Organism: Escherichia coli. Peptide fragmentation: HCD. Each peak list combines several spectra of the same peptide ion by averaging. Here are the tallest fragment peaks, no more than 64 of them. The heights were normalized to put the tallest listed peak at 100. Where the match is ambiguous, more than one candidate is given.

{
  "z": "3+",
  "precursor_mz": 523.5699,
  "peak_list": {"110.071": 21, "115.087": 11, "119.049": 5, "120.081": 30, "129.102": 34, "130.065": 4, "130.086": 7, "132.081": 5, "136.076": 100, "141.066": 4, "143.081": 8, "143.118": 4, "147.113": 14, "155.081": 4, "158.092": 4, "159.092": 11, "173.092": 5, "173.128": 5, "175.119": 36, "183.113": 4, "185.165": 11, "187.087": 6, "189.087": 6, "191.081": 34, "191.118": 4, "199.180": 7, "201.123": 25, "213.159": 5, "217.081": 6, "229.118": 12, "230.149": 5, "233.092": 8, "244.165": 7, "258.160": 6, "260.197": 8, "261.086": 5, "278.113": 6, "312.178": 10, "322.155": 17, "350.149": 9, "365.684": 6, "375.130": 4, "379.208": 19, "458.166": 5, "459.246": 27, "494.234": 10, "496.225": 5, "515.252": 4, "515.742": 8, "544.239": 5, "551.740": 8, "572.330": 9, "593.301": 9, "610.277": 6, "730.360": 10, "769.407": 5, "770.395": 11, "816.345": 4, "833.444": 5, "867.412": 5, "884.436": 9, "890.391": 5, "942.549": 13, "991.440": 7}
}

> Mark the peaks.
136.076 is immonium Y, 175.119 is y1, 120.081 is immonium F, 201.123 is internal-VE-CO, 110.071 is immonium H, 379.208 is y3, 322.155 is a2, 229.118 is internal-VE, 159.092 is immonium W, 730.360 is y6, 494.234 is y4, 593.301 is y5, 350.149 is b2, 551.740 is y9-H2O(2+), 991.440 is y8, 365.684 is y6(2+), 610.277 is y10(2+), 890.391 is y7, 496.225 is y8(2+), 158.092 is y1-NH3

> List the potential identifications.
  YWVETC(cam)HVDGFR (firm, 99%)

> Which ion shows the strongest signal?
The peak at m/z 136.076 is assigned to immonium Y, which represents the immonium ion of tyrosine.

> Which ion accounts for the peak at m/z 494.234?
m/z 494.234 corresponds to y4, i.e. the last 4 residues (DGFR), charge 1+.

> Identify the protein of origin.
Glycogen debranching enzyme (glgX, P15067), residues 323 to 334.